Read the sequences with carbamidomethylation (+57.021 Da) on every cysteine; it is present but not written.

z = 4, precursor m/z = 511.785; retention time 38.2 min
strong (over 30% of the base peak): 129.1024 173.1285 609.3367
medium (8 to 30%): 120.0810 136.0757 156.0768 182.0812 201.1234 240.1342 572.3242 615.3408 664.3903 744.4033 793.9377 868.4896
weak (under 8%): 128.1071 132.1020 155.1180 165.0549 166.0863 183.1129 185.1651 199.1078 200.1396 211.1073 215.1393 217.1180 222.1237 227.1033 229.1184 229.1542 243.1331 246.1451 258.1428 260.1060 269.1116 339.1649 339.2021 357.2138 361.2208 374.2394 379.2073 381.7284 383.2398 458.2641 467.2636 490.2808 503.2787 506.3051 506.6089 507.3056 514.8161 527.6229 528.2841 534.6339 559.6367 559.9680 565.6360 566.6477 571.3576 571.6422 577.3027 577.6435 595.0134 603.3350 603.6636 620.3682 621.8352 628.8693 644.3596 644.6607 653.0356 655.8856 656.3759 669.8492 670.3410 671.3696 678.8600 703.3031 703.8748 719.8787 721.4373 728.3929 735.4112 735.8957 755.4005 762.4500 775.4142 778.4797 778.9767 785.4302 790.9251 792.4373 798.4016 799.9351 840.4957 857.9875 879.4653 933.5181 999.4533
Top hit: SLEKVCADLIRGAKEKNL
Assignment confidence: confident, 99%
Bond coverage: 13 of 17
Observed mass: 2043.111 Da
Peptide ends: one end was not made by the enzyme
Marked peaks:
- 173.13: a2
- 793.94: y14++
- 240.13: int(EK-H2O)
- 744.40: y13++
- 615.34: y16+++
- 201.12: b2
- 572.32: y15+++
- 664.39: y12++
- 571.36: y10++
- 503.28: y4
- 628.87: y11++
- 357.21: y3-NH3
- 735.90: y13-NH3++
- 653.04: y17+++
- 229.12: y2-NH3
- 785.43: y14-NH3++
- 246.15: y2
- 183.11: b2-H2O
- 514.82: y9++
- 258.14: int(EK)
- 215.14: int(LE-CO)
- 374.24: y3
- 857.99: y15++
- 132.10: y1
- 506.31: y9-NH3++
- 243.13: int(LE)
- 200.14: int(AK)
- 260.11: int(VC)
- 458.26: b4

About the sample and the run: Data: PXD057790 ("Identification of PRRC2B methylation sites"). Sample source (organism): Homo sapiens. Sample details: strain: HEK 293T; extract: chymotrypsin digest. Peptides were produced with chymotrypsin as the protease. Fragment spectra were generated by HCD and measured on Q Exactive.